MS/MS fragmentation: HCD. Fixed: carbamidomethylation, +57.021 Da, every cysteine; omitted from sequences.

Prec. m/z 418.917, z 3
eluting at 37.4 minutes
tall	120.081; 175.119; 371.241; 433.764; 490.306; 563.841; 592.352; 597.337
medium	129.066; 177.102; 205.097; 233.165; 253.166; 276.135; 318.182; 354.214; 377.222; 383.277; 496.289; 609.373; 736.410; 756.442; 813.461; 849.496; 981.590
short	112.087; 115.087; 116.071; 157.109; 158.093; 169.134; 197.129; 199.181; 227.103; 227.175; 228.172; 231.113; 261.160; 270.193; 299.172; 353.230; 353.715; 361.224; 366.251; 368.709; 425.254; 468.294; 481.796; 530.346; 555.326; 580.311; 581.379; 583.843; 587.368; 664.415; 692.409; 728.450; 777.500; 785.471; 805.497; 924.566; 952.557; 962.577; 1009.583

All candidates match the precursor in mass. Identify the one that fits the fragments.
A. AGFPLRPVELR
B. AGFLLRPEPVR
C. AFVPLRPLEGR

Pick B, AGFLLRPEPVR. The b and y ion matches total 6 for A, 11 for B and 3 for C.

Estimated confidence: high
Peaks accounted for: 175.119: y(1), 371.241: y(3), 597.337: y(5), 299.172: y(5)^2+, 377.222: y(6)^2+, 433.764: y(7)^2+, 490.306: y(8)^2+, 563.841: y(9)^2+, 592.352: y(10)^2+, 129.066: b(2), 276.135: b(3), 157.109: y(1)-18, 158.093: y(1)-17, 353.230: y(3)-18, 354.214: y(3)-17, 580.311: y(5)-17, 736.410: y(6)-17, 368.709: y(6)-17^2+, 849.496: y(7)-17, 425.254: y(7)-17^2+, 962.577: y(8)-17, 481.796: y(8)-17^2+, 555.326: y(9)-17^2+, 583.843: y(10)-17^2+, 169.134: internal PV-28, 177.102: internal GF-28, 197.129: internal PV, 199.181: internal LL-28, 205.097: internal GF, 227.103: internal PE, 227.175: internal LL, 233.165: internal FL-28, 261.160: internal FL, 270.193: internal LR, 318.182: internal GFL, 383.277: internal LLR, 496.289: internal LRPE, 530.346: internal FLLR, 112.087: immonium R-17, 120.081: immonium F